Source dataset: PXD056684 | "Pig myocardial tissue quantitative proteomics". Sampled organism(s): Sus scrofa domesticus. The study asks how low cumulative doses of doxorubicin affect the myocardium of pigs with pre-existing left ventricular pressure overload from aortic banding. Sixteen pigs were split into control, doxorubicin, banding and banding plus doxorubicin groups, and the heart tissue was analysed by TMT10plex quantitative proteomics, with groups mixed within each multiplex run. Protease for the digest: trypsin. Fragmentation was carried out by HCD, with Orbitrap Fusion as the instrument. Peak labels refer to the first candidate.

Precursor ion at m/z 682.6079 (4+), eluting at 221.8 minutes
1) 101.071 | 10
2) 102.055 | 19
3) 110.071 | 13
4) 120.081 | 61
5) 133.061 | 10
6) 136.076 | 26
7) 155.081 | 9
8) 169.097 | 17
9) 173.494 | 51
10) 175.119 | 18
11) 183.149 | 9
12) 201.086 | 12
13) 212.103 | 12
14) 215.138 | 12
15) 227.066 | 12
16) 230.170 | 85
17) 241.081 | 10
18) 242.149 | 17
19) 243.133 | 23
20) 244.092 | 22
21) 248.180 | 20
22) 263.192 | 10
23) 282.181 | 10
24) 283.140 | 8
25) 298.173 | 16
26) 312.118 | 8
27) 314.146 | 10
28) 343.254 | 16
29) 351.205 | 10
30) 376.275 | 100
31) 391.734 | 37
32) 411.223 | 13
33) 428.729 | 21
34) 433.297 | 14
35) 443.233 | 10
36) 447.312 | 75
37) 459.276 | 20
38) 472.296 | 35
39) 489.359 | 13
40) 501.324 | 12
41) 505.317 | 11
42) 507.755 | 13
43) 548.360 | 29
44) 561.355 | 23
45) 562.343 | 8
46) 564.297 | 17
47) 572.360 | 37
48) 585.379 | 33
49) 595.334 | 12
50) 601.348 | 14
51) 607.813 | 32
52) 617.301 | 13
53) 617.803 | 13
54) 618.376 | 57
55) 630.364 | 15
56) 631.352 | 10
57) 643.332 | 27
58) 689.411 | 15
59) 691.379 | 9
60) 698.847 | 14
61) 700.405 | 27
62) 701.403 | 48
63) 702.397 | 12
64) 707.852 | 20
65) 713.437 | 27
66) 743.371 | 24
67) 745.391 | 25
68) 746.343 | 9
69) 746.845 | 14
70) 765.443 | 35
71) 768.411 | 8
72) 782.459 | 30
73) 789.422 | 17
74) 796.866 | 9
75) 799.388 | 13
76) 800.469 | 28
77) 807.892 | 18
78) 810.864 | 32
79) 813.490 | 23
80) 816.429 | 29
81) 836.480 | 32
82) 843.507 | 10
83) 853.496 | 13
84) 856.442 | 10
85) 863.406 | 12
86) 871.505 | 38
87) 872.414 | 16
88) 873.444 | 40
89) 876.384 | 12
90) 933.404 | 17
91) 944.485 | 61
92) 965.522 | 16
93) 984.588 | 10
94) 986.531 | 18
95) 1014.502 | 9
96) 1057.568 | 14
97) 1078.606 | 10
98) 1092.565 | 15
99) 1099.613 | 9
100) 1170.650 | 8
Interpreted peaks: 101.071 [imm. Q], 102.055 [imm. E], 110.071 [imm. H], 230.170 [tag ion], 343.254 [b1+], 376.275 [y1+], 433.297 [y2+], 443.233 [y5++], 472.296 [b2+], 507.755 [y6++], 562.343 [y3+], 564.297 [y7++], 585.379 [b3+], 607.813 [y8++], 643.332 [y9++], 691.379 [y4+], 698.847 [y10-H2O++], 707.852 [y10++], 713.437 [b4+], 743.371 [y11++], 782.459 [b5-H2O+], 800.469 [b5+], 807.892 [y12++], 843.507 [a6+], 853.496 [b6-H2O+], 863.406 [y13-H2O++], 871.505 [b6+], 872.414 [y13++], 984.588 [b7+], 1014.502 [y6+]
Putative peptide: [+229.1629]-LELQSALEEAEASLEH[+57.0215]EEGK[+229.1629] (0.90)
Molecular formula: C111[13C]8H193N27[15N]2O43
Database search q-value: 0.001
Measured neutral mass: 2726.402 Da